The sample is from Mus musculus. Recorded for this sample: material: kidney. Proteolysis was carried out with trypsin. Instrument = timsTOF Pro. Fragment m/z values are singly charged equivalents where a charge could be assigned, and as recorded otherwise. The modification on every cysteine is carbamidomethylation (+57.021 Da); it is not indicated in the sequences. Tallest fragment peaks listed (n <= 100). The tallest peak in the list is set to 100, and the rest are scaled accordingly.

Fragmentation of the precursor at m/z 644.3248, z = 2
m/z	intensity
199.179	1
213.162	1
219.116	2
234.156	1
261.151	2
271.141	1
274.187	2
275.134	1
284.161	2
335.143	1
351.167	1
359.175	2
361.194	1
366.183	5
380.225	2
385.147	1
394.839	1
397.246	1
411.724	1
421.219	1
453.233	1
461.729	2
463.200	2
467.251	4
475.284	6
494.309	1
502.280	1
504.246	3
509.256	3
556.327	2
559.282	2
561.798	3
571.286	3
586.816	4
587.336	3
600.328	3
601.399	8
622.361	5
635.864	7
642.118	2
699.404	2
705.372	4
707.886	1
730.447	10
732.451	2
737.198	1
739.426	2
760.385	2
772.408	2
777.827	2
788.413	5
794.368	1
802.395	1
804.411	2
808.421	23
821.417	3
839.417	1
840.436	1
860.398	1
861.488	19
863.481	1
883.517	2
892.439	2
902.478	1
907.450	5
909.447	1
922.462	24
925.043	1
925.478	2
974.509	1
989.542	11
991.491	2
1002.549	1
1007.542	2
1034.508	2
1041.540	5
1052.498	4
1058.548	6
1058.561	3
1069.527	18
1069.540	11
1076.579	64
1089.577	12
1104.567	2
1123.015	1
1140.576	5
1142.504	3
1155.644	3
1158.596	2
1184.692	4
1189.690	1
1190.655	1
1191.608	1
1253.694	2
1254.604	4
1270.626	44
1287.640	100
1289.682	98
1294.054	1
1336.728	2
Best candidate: FAFNGEFK[hydroxyisobutyryl]NK (confidence 80%); FAFNGEFKNK[hydroxyisobutyryl] (confidence 5%)
The fragments leave the site open.
Protein: Inorganic pyrophosphatase 2, mitochondrial (Ppa2, Q91VM9)
Protein positions: 247-256
Peak assignments for the first candidate:
m/z 261.151: y2 +NK
m/z 475.284: y3 +K[hydroxyisobutyryl]
m/z 622.361: y4 +F
m/z 808.421: y6 +GE
m/z 922.462: y7 +N
m/z 461.729: y7^2
m/z 1069.527: y8 +F
m/z 1140.576: y9 +A
m/z 219.116: b2 +FA
m/z 366.183: b3 +F
m/z 1052.498: y8-NH3
m/z 463.200: b4-NH3
m/z 1287.640: p